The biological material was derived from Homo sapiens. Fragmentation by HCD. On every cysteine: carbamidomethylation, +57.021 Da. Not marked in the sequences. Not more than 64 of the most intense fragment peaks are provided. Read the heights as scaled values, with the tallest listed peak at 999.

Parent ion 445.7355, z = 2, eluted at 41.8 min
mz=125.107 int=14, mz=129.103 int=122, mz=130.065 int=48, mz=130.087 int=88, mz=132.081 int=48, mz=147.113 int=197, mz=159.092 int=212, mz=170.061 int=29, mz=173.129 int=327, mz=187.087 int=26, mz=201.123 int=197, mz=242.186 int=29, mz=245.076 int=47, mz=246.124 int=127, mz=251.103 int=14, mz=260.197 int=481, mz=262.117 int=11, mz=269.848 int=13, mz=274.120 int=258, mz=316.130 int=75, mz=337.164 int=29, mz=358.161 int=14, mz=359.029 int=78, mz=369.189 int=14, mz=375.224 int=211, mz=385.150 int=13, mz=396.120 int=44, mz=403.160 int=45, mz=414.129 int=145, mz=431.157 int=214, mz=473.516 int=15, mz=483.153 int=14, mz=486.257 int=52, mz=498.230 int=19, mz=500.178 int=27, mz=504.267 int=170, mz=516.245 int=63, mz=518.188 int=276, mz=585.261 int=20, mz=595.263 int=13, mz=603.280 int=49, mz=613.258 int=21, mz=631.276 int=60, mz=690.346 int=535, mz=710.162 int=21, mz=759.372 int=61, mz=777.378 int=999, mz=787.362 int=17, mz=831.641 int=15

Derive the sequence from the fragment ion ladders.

A neutral mass of 889.456 Da follows from the precursor at m/z 445.7355 with charge 2+.

y ladder, starting at 19.018 for water plus a proton, read from the C-terminus:
y1 147.113: +128.095 = K
y2 260.197: +113.084 = L/I
y3 375.224: +115.027 = D
y4 504.267: +129.043 = E
y5 690.346: +186.079 = W
y6 777.378: +87.032 = S
MH+ - last y ion: 113.09 = L/I

b series, reading in from the N-terminus, initial value a proton (1.007):
b2 201.123: +200.116 = possibly L/I + S, or T + V
b4 516.245: +315.122 = possibly E + W
b5 631.276: +115.031 = D
Taking water and the last b ion from MH+ leaves 241.18 = possibly K + L/I

We match the spectrum to ISWEDIK, calculated mass 889.455 Da. These steps cannot tell L from I.

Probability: 0.99
Explained peaks:
| m/z | ion |
|---|---|
| 129.10 | y1-18 |
| 130.09 | y1-17 |
| 147.11 | y1 |
| 159.09 | immonium W |
| 173.13 | a2 |
| 201.12 | b2 |
| 242.19 | y2-18 |
| 245.08 | internal ED |
| 246.12 | internal SW-28 |
| 260.20 | y2 |
| 274.12 | internal SW |
| 316.13 | internal WE |
| 337.16 | y5-17^2 |
| 358.16 | internal EDI |
| 369.19 | b3-18 |
| 375.22 | y3 |
| 385.15 | internal SWE-18 |
| 403.16 | internal SWE |
| 431.16 | internal WED |
| 486.26 | y4-18 |
| 498.23 | b4-18 |
| 504.27 | y4 |
| 516.25 | b4 |
| 518.19 | internal SWED |
| 603.28 | a5 |
| 613.26 | b5-18 |
| 631.28 | b5 |
| 690.35 | y5 |
| 759.37 | y6-18 |
| 777.38 | y6 |